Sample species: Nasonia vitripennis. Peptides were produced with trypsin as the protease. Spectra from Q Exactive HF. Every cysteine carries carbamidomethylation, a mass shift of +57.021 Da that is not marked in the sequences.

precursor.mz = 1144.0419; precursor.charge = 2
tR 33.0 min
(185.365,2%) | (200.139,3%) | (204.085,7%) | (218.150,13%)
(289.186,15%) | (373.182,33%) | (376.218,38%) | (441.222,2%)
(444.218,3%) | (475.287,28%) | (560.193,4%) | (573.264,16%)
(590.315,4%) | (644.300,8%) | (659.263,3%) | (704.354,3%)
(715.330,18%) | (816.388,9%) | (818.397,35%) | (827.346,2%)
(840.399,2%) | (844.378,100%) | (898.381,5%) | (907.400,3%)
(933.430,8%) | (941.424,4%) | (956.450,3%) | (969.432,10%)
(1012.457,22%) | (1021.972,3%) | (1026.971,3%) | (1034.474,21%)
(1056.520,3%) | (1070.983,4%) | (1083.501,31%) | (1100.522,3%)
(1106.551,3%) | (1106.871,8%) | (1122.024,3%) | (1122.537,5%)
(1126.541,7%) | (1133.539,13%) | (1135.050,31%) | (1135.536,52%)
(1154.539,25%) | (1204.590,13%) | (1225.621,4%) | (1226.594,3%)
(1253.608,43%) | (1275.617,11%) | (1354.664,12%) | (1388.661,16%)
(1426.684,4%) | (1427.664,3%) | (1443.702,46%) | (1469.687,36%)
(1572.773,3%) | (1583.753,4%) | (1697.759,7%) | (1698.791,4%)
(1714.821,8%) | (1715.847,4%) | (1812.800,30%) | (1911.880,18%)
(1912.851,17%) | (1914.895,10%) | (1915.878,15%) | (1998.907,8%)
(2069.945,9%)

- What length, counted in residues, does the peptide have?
  The peptide has 23 residues.

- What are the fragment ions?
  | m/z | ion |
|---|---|
| 218.15 | y2 |
| 289.19 | y3 |
| 376.22 | y4 |
| 475.29 | y5 |
| 590.32 | y6 |
| 704.35 | y7 |
| 818.40 | y8 |
| 933.43 | y9 |
| 1034.47 | y10 |
| 1133.54 | y11 |
| 1204.59 | y12 |
| 1275.62 | y13 |
| 1443.70 | y15 |
| 1572.77 | y16 |
| 1714.82 | y18 |
| 1914.90 | y20 |
| 373.18 | b3 |
| 444.22 | b4 |
| 573.26 | b5 |
| 644.30 | b6 |
| 715.33 | b7 |
| 844.38 | b8 |
| 941.42 | b9 |
| 1012.46 | b10 |
| 1083.50 | b11 |
| 1154.54 | b12 |
| 1253.61 | b13 |
| 1354.66 | b14 |
| 1469.69 | b15 |
| 1583.75 | b16 |
| 1697.76 | b17 |
| 1812.80 | b18 |
| 1911.88 | b19 |
| 956.45 | b19++ |
| 1998.91 | b20 |
| 2069.95 | b21 |
| 1070.98 | b22++ |
| 200.14 | y2-H2O |
| 1426.68 | y15-NH3 |
| 827.35 | b8-NH3 |
| 898.38 | b18-NH3++ |
| 1026.97 | b21-NH3++ |
| 816.39 | a8 |
| 1126.54 | a12 |
| 1225.62 | a13 |
| 1135.05 | precursor-H2O++ |
| 1135.54 | precursor-NH3++ |

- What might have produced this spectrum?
  RTDAEAAEPAAAVTDNNDVSAAK
Estimated probability: 99%
Alternatives: -

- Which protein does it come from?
  Uncharacterized protein (100117084, A0A7M7QRM4), residues 9 to 31.

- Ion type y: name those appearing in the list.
  y2, y3, y4, y5, y6, y7, y8, y9, y10, y11, y12, y13, y15, y16, y18 and y20.

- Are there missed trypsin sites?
  Cleavage did not occur after R1; the total is 1.

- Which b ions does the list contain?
  b3, b4, b5, b6, b7, b8, b9, b10, b11, b12, b13, b14, b15, b16, b17, b18, b19, b20, b21 and b22.